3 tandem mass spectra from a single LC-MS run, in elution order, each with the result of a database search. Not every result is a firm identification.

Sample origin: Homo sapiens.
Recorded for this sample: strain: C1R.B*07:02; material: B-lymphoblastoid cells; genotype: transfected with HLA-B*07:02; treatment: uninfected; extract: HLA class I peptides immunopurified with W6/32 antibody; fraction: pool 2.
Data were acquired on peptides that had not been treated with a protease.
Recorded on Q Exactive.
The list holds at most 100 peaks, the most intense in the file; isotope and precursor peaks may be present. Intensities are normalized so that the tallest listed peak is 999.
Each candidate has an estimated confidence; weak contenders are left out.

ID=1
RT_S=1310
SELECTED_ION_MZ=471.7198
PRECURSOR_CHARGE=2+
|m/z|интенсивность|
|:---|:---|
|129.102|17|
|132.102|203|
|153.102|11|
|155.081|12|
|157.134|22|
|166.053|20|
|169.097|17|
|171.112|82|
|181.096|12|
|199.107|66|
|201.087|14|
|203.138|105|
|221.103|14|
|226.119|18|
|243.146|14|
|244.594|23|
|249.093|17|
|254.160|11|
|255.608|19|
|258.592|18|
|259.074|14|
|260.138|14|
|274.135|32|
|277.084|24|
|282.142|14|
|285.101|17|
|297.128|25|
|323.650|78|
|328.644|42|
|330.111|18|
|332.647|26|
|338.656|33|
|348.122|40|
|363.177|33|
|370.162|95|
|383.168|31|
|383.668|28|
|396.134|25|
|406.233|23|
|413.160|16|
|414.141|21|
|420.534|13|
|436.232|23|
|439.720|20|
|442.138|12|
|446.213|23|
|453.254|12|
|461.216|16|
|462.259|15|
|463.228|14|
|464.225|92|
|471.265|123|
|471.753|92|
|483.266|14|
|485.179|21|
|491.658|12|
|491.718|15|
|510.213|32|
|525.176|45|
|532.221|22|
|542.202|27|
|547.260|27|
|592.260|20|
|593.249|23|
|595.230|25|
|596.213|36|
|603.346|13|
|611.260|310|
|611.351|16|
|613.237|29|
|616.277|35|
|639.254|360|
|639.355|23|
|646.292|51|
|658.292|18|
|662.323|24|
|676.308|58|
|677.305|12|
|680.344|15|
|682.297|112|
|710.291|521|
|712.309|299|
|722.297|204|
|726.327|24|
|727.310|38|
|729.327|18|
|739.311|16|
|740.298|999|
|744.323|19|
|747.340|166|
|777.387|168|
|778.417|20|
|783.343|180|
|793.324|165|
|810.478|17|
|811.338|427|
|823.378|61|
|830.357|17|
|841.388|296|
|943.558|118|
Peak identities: 132.102 y1, 203.138 y2, 616.277 y5, 841.388 y7, 199.107 b2, 464.225 b4, 611.260 b5, 740.298 b6, 811.338 b7, 726.327 y6-18, 727.310 y6-17, 777.387 y7-64, 823.378 y7-18, 181.096 b2-18, 446.213 b4-18, 547.260 b5-64, 593.249 b5-18, 297.128 b5-18(2+), 676.308 b6-64, 722.297 b6-18, 747.340 b7-64, 793.324 b7-18, 171.112 a2, 436.232 a4, 712.309 a6, 783.343 a7, 439.720 precursor-64(2+), 201.087 EA internal, 226.119 PQ internal, 259.074 M[Oxidation]E-18 internal, 277.084 M[Oxidation]E internal, 285.101 HM[Oxidation] internal, 330.111 M[Oxidation]EA-18 internal, 348.122 M[Oxidation]EA internal, 363.177 PQH internal, 396.134 HM[Oxidation]E-18 internal, 413.160 QHM[Oxidation] internal, 414.141 HM[Oxidation]E internal, 485.179 HM[Oxidation]EA internal, 510.213 PQHM[Oxidation] internal, 542.202 QHM[Oxidation]E internal, 639.254 PQHM[Oxidation]E internal, 710.291 PQHM[Oxidation]EA internal, 677.305 b6-64 iso1
Best match: TPQHM[Oxidation]EAL (0.99)
Molecular formula: C39H63N11O14S
Protein match: Schlafen family member 5 (SLFN5, Q08AF3)
Protein positions: 522-529
Measured neutral mass: 941.425 Da

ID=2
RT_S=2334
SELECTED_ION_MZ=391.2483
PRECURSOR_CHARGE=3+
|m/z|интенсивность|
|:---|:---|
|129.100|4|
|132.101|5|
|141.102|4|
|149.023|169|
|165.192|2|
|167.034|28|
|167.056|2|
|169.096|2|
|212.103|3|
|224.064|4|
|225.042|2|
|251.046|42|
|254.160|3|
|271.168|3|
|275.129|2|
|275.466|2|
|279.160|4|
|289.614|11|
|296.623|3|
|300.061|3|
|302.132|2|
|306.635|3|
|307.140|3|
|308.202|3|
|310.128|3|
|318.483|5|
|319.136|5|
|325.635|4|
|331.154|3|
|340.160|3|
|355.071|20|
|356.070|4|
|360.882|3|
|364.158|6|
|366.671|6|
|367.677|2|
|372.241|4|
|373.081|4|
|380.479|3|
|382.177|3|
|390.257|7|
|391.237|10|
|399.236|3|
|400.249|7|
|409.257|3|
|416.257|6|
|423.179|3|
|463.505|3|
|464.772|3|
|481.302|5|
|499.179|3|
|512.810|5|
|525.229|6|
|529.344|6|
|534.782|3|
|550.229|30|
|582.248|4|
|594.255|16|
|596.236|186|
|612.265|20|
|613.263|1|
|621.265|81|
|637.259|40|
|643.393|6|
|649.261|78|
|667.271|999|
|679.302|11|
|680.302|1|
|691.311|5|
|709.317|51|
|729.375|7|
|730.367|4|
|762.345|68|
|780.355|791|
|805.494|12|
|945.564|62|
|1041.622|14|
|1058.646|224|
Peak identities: 132.101 y1, 416.257 y3, 529.344 y4, 805.494 y6, 481.302 y7(2+), 1058.646 y8, 643.393 b5, 399.236 y3-17, 1041.622 y8-17
Best match: IPRYIIRQL (0.75)
Measured neutral mass: 1170.723 Da

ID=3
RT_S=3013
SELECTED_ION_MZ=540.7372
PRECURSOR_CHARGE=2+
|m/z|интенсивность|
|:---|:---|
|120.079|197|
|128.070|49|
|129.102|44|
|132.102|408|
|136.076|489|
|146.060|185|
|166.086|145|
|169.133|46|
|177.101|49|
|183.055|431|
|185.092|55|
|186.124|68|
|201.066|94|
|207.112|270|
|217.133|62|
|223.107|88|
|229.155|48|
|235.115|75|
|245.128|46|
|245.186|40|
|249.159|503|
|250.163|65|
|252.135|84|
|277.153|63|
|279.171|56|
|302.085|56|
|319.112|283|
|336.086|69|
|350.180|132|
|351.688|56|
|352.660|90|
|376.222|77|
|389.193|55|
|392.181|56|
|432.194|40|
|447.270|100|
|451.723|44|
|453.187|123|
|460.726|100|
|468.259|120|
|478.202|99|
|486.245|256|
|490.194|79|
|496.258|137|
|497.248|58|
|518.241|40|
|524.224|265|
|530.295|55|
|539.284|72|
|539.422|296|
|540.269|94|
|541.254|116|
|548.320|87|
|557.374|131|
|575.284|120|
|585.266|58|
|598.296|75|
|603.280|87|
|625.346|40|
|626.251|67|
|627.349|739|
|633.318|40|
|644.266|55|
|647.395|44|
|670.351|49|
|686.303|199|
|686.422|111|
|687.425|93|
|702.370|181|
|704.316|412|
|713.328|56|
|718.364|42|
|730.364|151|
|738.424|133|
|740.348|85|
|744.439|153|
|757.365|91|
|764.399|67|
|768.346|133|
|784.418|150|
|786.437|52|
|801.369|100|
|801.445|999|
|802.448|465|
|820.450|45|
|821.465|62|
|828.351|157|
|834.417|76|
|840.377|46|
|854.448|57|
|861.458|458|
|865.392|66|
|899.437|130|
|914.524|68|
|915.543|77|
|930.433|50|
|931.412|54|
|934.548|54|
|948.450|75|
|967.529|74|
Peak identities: none
Best match: unidentified
Measured neutral mass: 1079.460 Da
A peptide near this m/z would explain some peaks: YIDEGRLVL (2+), giving 132.102 y1, 277.153 b2, 392.181 b3, 557.374 y5, 686.422 y6, 801.445 y7, 914.524 y8